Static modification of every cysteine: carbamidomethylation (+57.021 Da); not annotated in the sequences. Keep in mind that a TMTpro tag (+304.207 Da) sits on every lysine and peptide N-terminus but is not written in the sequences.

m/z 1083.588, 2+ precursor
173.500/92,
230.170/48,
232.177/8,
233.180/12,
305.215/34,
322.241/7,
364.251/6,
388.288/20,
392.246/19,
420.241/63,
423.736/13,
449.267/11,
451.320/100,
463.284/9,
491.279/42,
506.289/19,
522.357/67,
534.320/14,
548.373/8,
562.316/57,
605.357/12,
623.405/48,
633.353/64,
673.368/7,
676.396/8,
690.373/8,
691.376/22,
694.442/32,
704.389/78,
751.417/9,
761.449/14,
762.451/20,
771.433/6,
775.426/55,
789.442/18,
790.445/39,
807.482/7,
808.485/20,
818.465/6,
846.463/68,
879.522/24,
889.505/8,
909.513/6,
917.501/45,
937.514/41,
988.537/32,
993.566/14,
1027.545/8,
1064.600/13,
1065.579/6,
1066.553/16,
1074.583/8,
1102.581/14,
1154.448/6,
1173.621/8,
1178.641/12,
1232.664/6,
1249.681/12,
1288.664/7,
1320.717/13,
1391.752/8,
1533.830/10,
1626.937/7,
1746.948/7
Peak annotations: 451.32 is y1 +K | 522.36 is y2 +A | 623.41 is y3 +T | 694.44 is y4 +A | 808.49 is y5 +N | 879.52 is y6 +A | 993.57 is y7 +N | 1064.60 is y8 +A | 1178.64 is y9 +N | 1249.68 is y10 +A | 1320.72 is y11 +A | 1391.75 is y12 +A | 1533.83 is y14 +AA | 1746.95 is y17 +AAA | 420.24 is b1 +D | 491.28 is b2 +A | 562.32 is b3 +A | 633.35 is b4 +A | 704.39 is b5 +A | 775.43 is b6 +A | 846.46 is b7 +A | 917.50 is b8 +A | 988.54 is b9 +A | 1102.58 is b10 +N | 1173.62 is b11 +A | 1232.66 is y10-NH3 | 392.25 is a1 | 463.28 is a2 | 534.32 is a3 | 605.36 is a4 | 676.40 is a5 | 818.47 is a7 | 889.51 is a8 | 1074.58 is parent-H2O++ | 305.22 is cleaved tag
Possible peptides:
1. DAAAAAAAANANANATAK - confident
Modifications: only the fixed ones; Theoretical neutral mass: 2165.1686 Da; Bond coverage: 17 of 17; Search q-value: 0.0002; Taxon: Rattus norvegicus; Residues the ladder does not order: none

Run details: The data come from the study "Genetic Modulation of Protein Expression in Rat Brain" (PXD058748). Organism of origin: Rattus norvegicus. Sample details: material: whole brain. Digestion was done with trypsin. Acquired on Orbitrap Fusion with HCD.